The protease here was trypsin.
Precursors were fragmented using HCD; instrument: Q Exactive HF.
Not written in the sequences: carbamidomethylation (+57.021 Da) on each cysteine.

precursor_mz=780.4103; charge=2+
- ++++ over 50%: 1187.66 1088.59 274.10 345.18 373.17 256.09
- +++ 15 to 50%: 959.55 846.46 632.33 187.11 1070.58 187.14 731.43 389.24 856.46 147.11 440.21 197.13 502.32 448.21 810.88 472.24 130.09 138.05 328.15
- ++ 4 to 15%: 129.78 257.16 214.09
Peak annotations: y1 +K at 147.11 | y3 +EL at 389.24 | y4 +L at 502.32 | y6 +QT at 731.43 | y7 +D at 846.46 | y8 +L at 959.55 | y9 +E at 1088.59 | y10 +V at 1187.66 | b3 +ASD at 274.10 | b4 +V at 373.17 | b5 +V at 472.24 | y1-17 at 130.09 | y9-18 at 1070.58 | b3-18 at 256.09 | a4 at 345.18
Shortlist:
1. ASDVVELDQTLELK: 99%
Molecular formula: C67H114N16O26; Calculated mass: 1558.8090 Da; Share of listed intensity explained: 74%; Backbone bonds with an ion: 9 of 13; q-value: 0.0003; Stretches of unproven order: A1-D3, Q9-T10, E12-L13